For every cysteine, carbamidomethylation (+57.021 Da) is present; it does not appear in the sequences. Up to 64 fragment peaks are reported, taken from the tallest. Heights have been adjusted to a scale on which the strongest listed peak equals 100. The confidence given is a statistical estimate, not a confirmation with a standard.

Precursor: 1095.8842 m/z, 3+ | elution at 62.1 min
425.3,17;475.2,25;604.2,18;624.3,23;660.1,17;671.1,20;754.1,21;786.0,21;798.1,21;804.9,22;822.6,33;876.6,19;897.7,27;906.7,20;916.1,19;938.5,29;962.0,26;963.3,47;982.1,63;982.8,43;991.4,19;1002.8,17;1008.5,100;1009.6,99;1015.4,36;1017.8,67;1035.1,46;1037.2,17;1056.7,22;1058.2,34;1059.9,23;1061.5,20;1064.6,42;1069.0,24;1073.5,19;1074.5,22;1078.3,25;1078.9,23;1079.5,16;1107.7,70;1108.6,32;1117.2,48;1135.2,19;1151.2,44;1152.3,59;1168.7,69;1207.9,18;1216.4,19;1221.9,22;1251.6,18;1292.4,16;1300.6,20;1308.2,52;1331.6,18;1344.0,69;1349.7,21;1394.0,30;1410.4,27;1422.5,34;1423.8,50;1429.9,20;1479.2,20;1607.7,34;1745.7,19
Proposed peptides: {"VLESAVANAEHNEGADVDDLKVSTVFVN[Deamidated]EGR": "very low, 30%", "VLESAVANAEHN[Deamidated]EGADVDDLKVSTVFVNEGR": "very low, 20%", "VLESAVAN[Deamidated]AEHNEGADVDDLKVSTVFVNEGR": "very low, 5%", "something unlisted": "low, 45%"}
Precursor neutral mass: 3284.631 Da
Ion assignments (top candidate): y25^2 = 1344.0, b16 = 1607.7, b24^3 = 822.6, y26^2 = 1394.0, y16^2 = 897.7, y12 = 1349.7, y9-H2O = 991.4, y22^2 = 1216.4, y23^2 = 1251.6

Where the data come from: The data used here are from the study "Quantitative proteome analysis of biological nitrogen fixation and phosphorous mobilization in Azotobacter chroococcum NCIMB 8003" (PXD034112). Label-free quantitative proteomics of the free-living diazotroph Azotobacter chroococcum grown under nitrogen-fixing (diazotrophic) and/or phosphorus-mobilizing conditions. Cells were sampled at matched growth and consumption rates to compare proteome changes between conditions. The dataset was later reanalysed to test how statistical methods affect functional enrichment. Sample details: organism: Azotobacter chroococcum; strain: NCIMB 8003; material: cells. Peptides were generated by digestion with trypsin. The instrument in this experiment was Orbitrap Fusion; ions were fragmented by CID. Fragment m/z values are accurate only to about 0.5.